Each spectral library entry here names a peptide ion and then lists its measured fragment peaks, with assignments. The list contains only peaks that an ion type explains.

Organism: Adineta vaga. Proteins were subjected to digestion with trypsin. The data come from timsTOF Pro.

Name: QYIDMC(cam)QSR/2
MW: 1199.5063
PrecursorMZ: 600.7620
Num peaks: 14
274.120 6 b2-H2O
388.190 5 b3-NH3
390.212 10 y3
502.228 10 b4-H2O
503.215 5 b4-NH3
533.216 4 y4-NH3
550.244 27 y4
681.282 37 y5
778.300 6 y6-H2O
779.277 5 y6-NH3
796.307 100 y6
892.370 5 y7-NH3
909.392 69 y7
1072.458 6 y8
Confidence in the match: confident, 99%

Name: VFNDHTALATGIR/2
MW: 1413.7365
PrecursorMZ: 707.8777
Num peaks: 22
446.275 2 y4
517.310 2 y5
527.786 2 y10 2+
585.280 4 a5
613.275 4 b5
630.398 3 y6
698.869 10 parent-H2O 2+
701.430 14 y7
714.323 4 b6
767.337 4 b7-H2O
784.467 2 y8-H2O
785.360 2 b7
802.478 20 y8
880.419 2 b8-H2O
898.441 2 b8
921.520 3 y9-H2O
939.542 10 y9
1054.570 2 y10
1150.599 2 y11-H2O
1168.610 18 y11
1315.675 14 y12
1414.749 100 parent
Confidence in the match: confident, 99%